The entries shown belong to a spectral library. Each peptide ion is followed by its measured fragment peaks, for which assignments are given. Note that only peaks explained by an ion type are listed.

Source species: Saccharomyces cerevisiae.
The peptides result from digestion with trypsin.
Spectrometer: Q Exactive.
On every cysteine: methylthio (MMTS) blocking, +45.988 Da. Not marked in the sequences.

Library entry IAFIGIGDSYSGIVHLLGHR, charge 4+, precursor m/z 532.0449
157.133(21%) "a_2"
171.112(12%) "internal-IG"
173.055(9%) "internal-GD"
175.118(33%) "y_1"
185.128(33%) "b_2"
233.164(35%) "internal-FI-CO"
258.144(23%) "internal-SGI"
261.159(12%) "internal-FI"
318.182(8%) "internal-FIG"
332.197(40%) "b_3"
343.157(8%) "internal-GIGD"
350.217(10%) "internal-IVH"
366.715(30%) "y_6(2+)"
369.198(43%) "y_3"
389.219(48%) "internal-AFIG"
474.302(12%) "a_5"
482.281(57%) "y_4"
502.302(31%) "b_5"
544.817(47%) "y_10(2+)"
595.367(63%) "y_5"
626.344(8%) "y_11(2+)"
669.865(9%) "y_12(2+)"
732.422(100%) "y_6"
755.887(27%) "y_14(2+)"
831.492(53%) "y_7"
1001.593(21%) "y_9"
1088.623(23%) "y_10"
Certainty: 99%

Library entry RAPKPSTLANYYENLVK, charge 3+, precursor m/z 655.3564
136.075(100%) "immonium Y"
147.112(21%) "y_1"
246.181(14%) "y_2"
453.294(30%) "b_4"
473.306(13%) "y_4"
602.349(13%) "y_5"
928.480(24%) "y_7"
1042.513(33%) "y_8"
1113.553(30%) "y_9"
Certainty: 99%

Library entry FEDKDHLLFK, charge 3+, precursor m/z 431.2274
102.055(4%) "immonium E"
110.071(5%) "immonium H"
120.081(100%) "immonium F"
129.102(27%) "y_1-H2O"
130.086(14%) "y_1-NH3"
147.112(18%) "y_1"
204.134(4%) "y_3(2+)"
249.123(13%) "a_2"
276.171(3%) "y_2-H2O"
277.117(3%) "b_2"
294.181(11%) "y_2"
508.280(5%) "y_8(2+)"
520.352(3%) "y_4"
563.795(6%) "y_9-H2O(2+)"
772.434(4%) "y_6"
Certainty: 99%